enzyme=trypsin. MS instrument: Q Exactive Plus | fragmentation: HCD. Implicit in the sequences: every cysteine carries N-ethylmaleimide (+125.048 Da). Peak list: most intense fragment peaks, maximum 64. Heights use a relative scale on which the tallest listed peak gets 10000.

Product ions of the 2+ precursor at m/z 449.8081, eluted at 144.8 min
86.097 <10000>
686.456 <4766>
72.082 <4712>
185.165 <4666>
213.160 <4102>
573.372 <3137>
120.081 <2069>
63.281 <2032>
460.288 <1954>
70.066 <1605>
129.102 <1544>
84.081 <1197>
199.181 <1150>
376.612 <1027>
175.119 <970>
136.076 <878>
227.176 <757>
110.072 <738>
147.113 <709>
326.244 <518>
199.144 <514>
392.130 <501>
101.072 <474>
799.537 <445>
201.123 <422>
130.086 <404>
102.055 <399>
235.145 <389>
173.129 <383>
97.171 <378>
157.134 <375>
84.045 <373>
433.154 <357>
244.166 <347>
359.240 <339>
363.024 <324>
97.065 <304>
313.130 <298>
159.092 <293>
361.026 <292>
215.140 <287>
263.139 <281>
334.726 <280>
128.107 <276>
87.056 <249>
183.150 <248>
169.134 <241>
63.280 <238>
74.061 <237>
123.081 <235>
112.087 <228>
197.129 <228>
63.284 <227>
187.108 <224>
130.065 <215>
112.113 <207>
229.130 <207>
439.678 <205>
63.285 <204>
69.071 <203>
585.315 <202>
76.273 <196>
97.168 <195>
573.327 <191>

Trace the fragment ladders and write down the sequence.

A precursor at m/z 449.8081 with charge 2+ means a neutral mass of 897.602 Da.

Series: y; read from: C-terminus; start: water plus a proton (19.018):
y1 175.119: +156.101 = R
y3 359.240: +184.121 = possibly A + L/I (order not shown)
y4 460.288: +101.048 = T
y5 573.372: +113.084 = L/I
y6 686.456: +113.084 = L/I
y7 799.537: +113.081 = L/I
From the last y ion up to MH+: 99.07 = V

b series, N-terminal end first, starting from the mass of a proton (1.007):
b2 213.160: +212.153 = possibly L/I + V (order not shown)
b3 326.244: +113.084 = L/I

The steps fix VLLLT(184.121 Da)R, where a mass stands for residues that they leave open. Each L may be isoleucine.

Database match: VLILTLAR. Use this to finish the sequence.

LA accounts for the 184.121 gap (calc. 184.121).
Its calculated mass is 897.601 Da, and the precursor gives 897.602.

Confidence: high, 99%
Peak annotations: 72.08 -> immonium V, 74.06 -> immonium T, 86.10 -> immonium L/I, 112.09 -> immonium R-17, 175.12 -> y1, 185.17 -> a2, 197.13 -> int(LT-18), 199.18 -> int(LI-28), 213.16 -> b2, 215.14 -> int(LT), 227.18 -> int(LI), 229.13 -> y2-17, 326.24 -> b3, 334.73 -> y6-18^2, 359.24 -> y3, 460.29 -> y4, 573.37 -> y5, 686.46 -> y6, 799.54 -> y7